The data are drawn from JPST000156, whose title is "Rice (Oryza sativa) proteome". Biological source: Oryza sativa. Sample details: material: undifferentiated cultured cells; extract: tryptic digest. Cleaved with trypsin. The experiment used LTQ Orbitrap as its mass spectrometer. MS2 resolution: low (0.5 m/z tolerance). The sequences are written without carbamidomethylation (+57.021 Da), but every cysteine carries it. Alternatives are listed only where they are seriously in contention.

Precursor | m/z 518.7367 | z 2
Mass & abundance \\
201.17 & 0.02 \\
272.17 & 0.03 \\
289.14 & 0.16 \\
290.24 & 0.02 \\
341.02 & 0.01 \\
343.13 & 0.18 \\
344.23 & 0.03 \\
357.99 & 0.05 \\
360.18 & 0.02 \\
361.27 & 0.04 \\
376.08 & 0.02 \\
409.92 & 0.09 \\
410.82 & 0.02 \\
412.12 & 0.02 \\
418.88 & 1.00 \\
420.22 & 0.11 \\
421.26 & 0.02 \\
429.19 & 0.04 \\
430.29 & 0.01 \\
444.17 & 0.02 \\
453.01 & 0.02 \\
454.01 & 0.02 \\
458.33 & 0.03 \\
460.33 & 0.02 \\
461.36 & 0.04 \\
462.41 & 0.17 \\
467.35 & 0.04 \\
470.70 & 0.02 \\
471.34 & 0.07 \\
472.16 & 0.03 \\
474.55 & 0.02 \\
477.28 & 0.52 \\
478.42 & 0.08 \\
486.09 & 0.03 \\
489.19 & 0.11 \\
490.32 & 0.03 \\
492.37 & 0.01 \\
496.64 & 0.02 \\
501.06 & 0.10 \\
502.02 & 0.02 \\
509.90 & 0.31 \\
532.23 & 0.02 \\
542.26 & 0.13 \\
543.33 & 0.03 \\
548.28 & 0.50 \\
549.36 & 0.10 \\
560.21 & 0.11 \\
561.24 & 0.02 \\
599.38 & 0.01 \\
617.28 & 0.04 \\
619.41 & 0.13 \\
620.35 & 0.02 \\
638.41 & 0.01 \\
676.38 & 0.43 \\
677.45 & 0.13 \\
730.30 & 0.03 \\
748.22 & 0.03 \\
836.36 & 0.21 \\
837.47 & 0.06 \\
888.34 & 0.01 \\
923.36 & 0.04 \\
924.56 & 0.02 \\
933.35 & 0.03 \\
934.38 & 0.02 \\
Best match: LSCGAAGMNR
ID confidence: very strong, 99%
Modified residues: only the fixed ones; Chemical formula: C39H69N15O14S2; Theoretical neutral mass: 1035.4590 Da; Error: -0.1 ppm; Backbone bonds with an ion: 8 of 9; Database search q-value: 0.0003; Measured neutral mass: 1035.459 Da
Interpreted peaks:
201.17  b2+
272.17  y2-NH3+
289.14  y2+
343.13  b3-H2O+
361.27  b3+
418.88  y8++
420.22  y3+
421.26  y3+ isotope
462.41  y9++
471.34  b5-H2O+
472.16  b5-H2O+ isotope
477.28  y4+
478.42  y4+ isotope
489.19  b5+
490.32  b5+ isotope
509.90  prec-H2O++
532.23  a6+
542.26  b6-H2O+
543.33  b6-H2O+ isotope
548.28  y5+
549.36  y5+ isotope
560.21  b6+
561.24  b6+ isotope
617.28  b7+
619.41  y6+
620.35  y6+ isotope
676.38  y7+
677.45  y7+ isotope
730.30  b8-H2O+
748.22  b8+
836.36  y8+
837.47  y8+ isotope
923.36  y9+
924.56  y9+ isotope